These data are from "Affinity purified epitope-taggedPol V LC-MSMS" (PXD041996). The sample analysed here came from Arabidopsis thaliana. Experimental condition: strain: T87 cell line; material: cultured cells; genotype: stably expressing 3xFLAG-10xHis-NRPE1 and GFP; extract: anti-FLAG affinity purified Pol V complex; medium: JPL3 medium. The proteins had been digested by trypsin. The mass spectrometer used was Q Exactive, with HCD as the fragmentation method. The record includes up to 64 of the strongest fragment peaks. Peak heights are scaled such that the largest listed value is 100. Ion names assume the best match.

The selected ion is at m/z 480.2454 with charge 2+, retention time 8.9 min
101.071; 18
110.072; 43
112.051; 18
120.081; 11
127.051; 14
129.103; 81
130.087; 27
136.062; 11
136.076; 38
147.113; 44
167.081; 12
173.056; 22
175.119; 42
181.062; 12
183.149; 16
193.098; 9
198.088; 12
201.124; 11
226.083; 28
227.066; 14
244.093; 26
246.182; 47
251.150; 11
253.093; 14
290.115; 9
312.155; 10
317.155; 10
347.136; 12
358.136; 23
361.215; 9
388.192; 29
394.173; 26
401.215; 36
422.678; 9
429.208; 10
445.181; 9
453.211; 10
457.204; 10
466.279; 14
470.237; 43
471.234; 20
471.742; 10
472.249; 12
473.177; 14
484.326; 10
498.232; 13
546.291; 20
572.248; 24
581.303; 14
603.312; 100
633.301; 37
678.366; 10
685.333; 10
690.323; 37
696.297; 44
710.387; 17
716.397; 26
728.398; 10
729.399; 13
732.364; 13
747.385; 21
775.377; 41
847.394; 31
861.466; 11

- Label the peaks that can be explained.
  147.113 -> y1; 246.182 -> y2; 546.291 -> y5; 603.312 -> y6; 716.397 -> y7; 244.093 -> b2; 129.103 -> y1-H2O; 130.087 -> y1-NH3; 226.083 -> b2-H2O; 227.066 -> b2-NH3; 453.211 -> b5-H2O; 696.297 -> b7-H2O; 101.071 -> a1; 358.136 -> int GGQD

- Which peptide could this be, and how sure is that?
  QDIGGQDVK
How sure: firm, 99%

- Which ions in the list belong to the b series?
  b2.

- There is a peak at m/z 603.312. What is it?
  m/z 603.312 is y6: the last 6 residues (GGQDVK), charge 1+.

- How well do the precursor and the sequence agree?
  The theoretical value, m/z 480.2433, yields a relative error of +4.4 ppm.

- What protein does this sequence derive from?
  Chaperone protein dnaJ GFA2, mitochondrial (GFA2, Q8GWW8), residues 204 to 212 (not unique: other genes encoding it, 1).